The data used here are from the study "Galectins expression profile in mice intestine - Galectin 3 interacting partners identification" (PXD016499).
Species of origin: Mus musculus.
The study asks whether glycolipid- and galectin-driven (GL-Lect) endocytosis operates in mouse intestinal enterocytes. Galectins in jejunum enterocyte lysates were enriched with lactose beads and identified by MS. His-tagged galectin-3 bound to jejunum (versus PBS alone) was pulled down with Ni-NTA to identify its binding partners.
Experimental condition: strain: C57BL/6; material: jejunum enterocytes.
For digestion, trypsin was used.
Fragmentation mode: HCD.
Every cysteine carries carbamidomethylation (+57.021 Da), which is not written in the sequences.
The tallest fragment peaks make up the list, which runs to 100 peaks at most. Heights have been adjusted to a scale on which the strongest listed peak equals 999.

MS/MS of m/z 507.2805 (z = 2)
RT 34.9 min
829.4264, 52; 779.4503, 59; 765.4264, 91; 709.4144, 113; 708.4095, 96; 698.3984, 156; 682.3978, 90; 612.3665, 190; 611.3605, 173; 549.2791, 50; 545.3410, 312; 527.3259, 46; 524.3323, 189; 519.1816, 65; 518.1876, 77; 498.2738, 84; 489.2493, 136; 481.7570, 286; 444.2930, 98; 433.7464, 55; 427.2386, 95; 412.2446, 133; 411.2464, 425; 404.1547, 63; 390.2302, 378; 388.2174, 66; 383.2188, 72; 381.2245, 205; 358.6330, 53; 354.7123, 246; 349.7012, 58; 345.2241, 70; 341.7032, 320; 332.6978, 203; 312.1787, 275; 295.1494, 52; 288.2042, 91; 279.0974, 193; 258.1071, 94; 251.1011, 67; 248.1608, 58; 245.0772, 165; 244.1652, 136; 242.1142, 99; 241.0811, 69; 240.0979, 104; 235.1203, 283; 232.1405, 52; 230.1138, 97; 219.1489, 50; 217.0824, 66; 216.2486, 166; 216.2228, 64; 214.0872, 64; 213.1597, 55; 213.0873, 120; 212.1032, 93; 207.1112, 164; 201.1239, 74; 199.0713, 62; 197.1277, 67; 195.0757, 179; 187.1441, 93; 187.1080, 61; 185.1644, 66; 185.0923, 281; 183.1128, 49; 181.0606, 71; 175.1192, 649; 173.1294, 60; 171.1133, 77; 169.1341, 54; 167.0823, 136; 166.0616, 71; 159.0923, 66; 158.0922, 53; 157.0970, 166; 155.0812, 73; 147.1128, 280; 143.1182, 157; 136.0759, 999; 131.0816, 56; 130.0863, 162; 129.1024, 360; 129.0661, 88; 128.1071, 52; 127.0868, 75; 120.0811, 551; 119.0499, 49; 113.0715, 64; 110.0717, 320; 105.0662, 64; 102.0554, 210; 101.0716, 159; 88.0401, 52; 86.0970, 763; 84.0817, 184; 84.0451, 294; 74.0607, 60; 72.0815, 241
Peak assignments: y1 (175.12), y2 (232.14), y3 (345.22), y4 (444.29), y5 (545.34), y6 (682.40), y6^2 (341.70), y7 (779.45), y7^2 (390.23), y8^2 (433.75), y1-17 (158.09), y5-18 (527.33), y6-18^2 (332.70), y7-18^2 (381.22), a2 (207.11), precursor-18^2 (498.27), Imm-V (72.08), Imm-T (74.06), Imm-L/I (86.10), Imm-H (110.07), Imm-F (120.08)
Putative peptide: FSPHTVLGR
Estimated probability: 99%
Lower-ranked matches: none found
Modifications: none
Chemical formula: C46H72N14O12
Calculated mass: 1012.5454 Da
Precursor mass error: +1.0 ppm
Intensity explained: 32%
Cleavages seen: 8 of 8
From protein: NPC1-like intracellular cholesterol transporter 1 (Npc1l1, Q6T3U4)
Species: Mus musculus
Measured neutral mass: 1012.546 Da
Order not shown by the fragments: none